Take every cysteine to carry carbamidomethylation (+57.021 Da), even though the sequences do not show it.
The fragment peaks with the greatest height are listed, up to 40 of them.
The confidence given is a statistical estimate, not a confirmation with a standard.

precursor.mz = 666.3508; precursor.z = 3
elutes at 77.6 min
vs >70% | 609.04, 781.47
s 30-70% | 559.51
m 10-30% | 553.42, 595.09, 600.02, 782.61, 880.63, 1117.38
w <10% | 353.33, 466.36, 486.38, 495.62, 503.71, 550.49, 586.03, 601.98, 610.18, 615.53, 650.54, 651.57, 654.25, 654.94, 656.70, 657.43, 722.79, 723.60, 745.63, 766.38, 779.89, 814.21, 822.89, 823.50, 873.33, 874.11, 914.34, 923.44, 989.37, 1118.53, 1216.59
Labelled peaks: 353.33 [y3 +TVK[Label:13C(6)]], 466.36 [y4 +L], 553.42 [y5 +S], 781.47 [y7 +ID], 880.63 [y8 +V], 989.37 [b8], 1117.38 [b9 +Q], 559.51 [b9^2], 1216.59 [b10 +V], 609.04 [b10^2], 722.79 [b12^2 +ID], 766.38 [b13^2 +S], 822.89 [b14^2 +L], 923.44 [b16^2 +TV], 650.54 [y6-H2O], 600.02 [b10-H2O^2], 782.61 [y7 13C], 1118.53 [b9 13C]
Sequences that fit:
1. FVDHVFDEQVIDSLTVK[Label:13C(6)], 99%
Mods: a heavy SILAC label on K17
Elemental formula: C85[13C]6H139N21O29
Precursor error: +2.8 ppm
Explained intensity: 75%
Bonds covered: 7 of 16
From protein: Dolichyl-diphosphooligosaccharide--protein glycosyltransferase subunit 1 (Rpn1, Q91YQ5)
Location: 356-372
Observed mass: 1996.031 Da

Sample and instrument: Taxon: Mus musculus. The sample: strain: TtT/GF; material: cultured cells; silac mix: vehicle (light) and TGFβ (heavy); fraction: fraction 3. Peptides were generated by digestion with trypsin. The data come from LTQ Orbitrap. Fragment masses are of low resolution, good to about 0.5 m/z.